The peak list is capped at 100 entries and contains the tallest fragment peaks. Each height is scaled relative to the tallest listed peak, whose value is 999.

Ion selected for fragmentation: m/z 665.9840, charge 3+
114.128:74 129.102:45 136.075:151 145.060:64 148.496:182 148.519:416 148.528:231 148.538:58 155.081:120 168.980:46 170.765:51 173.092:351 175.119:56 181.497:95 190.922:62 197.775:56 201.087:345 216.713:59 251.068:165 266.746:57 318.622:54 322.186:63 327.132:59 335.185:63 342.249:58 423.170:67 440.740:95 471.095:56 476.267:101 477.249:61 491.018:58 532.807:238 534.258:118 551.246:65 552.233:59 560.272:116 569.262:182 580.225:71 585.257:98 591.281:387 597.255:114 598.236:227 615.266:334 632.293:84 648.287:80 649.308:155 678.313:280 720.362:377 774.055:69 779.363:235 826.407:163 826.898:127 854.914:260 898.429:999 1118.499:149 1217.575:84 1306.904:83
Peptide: AESGPDLRYEVTSGGGGTSR
Assignment confidence: 0.99
Modifications: none; Molecular formula: C81H130N26O33; Calculated monoisotopic mass: 1994.9294 Da; Precursor mass error: +0.4 ppm; Explained intensity: 50%; Backbone bonds with an ion: 10 of 19; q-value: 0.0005; Measured neutral mass: 1994.930 Da
Ion assignments: {"immonium Y": 136.075, "internal SG": 145.060, "internal GP": 155.081, "a2": 173.092, "y1": 175.119, "b2": 201.087, "b4-H2O": 327.132, "y6": 534.258, "b10-NH3++": 551.246, "y7": 591.281, "y8": 678.313, "y14++": 720.362, "y9": 779.363, "b8": 826.407, "y17++": 854.914, "y18++": 898.429, "b10": 1118.499, "b11": 1217.575}

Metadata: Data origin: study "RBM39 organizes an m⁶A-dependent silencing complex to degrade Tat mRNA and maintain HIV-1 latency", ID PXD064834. This one is from Homo sapiens. Recorded for this sample: strain: J-Lat 10.6 (latently HIV-1-infected Jurkat); material: cell lysate; extract: RNA pull-down eluate. The digest was prepared with trypsin. Measured on Orbitrap Fusion Lumos (HCD).